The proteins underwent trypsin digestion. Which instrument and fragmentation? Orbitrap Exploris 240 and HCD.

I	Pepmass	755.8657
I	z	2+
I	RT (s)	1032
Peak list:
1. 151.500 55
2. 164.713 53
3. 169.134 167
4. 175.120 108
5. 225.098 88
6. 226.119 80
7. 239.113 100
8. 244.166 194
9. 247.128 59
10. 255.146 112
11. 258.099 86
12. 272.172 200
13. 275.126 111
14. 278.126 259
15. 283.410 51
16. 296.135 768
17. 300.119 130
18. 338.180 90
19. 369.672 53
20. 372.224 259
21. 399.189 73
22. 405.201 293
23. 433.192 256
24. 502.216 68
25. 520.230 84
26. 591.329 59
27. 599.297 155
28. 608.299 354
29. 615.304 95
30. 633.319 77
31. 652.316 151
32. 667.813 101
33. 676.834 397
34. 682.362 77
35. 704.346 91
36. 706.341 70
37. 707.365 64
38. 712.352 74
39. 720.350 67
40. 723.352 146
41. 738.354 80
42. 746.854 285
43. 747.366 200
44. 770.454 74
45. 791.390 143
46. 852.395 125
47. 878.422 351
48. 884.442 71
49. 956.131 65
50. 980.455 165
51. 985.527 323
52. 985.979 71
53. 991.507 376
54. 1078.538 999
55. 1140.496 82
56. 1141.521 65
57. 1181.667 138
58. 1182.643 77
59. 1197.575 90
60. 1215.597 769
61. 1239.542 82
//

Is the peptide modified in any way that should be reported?
No modifications to list.

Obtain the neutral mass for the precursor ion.
1509.717 Da, the result of (m/z minus 1.00728) times 2.

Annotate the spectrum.
175.120 -> y1 | 272.172 -> y2 | 791.390 -> y7 | 878.422 -> y8 | 991.507 -> y9 | 1078.538 -> y10 | 1215.597 -> y11 | 608.299 -> y11(2+) | 676.834 -> y12(2+) | 712.352 -> y13(2+) | 296.135 -> b3 | 433.192 -> b4 | 520.230 -> b5 | 633.319 -> b6 | 720.350 -> b7 | 1140.496 -> b11 | 255.146 -> y2-NH3 | 1197.575 -> y11-H2O | 599.297 -> y11-H2O(2+) | 278.126 -> b3-H2O | 502.216 -> b5-H2O | 615.304 -> b6-H2O | 405.201 -> a4 | 746.854 -> precursor-H2O(2+) | 225.098 -> HS internal | 275.126 -> HH internal | 338.180 -> HSL internal

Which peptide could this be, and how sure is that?
SAHHSLSSMMAVPR
Probability: 0.99

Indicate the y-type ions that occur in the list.
y1, y2, y7, y8, y9, y10, y11, y12 and y13.